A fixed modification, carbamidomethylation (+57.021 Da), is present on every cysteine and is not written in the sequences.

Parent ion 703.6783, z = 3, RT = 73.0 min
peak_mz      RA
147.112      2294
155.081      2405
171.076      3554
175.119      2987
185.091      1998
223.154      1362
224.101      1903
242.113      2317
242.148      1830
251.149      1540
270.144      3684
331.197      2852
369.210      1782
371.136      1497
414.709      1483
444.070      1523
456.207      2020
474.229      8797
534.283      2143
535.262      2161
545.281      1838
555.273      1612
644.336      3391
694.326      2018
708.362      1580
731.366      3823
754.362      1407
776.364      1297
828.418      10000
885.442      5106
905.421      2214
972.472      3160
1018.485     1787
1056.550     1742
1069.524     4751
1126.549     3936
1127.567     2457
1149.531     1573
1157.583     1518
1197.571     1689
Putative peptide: GEP(ox)GVVGAAGTAGPSGPSGLP(ox)GER (confidence 70%)
Neutral mass: 2108.013 Da
Fragment ions: internal-GP at 155.081; internal-P(ox)G at 171.076; y1 at 175.119; internal-PS at 185.091; internal-GPS-H2O at 224.101; internal-GPS at 242.113; internal-P(ox)GV at 270.144; internal-P(ox)GVV at 369.210; y8²⁺ at 414.709; b5 at 456.207; y4 at 474.229; y11²⁺ at 535.262; b6 at 555.273; y6 at 644.336; y7 at 731.366; b9 at 754.362; y8 at 828.418; y9 at 885.442; y10 at 972.472; y11 at 1069.524; y12 at 1126.549; y13 at 1197.571

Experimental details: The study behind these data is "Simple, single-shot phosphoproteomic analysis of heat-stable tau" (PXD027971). Species listed for the study: Macaca mulatta and Rattus norvegicus. Experimental condition: material: dorsolateral prefrontal cortex; time: 15.5 years of age; age group: young; extract: heat-stable fraction, total lysate (unenriched). Digestion protease: trypsin. Data acquired on Q Exactive.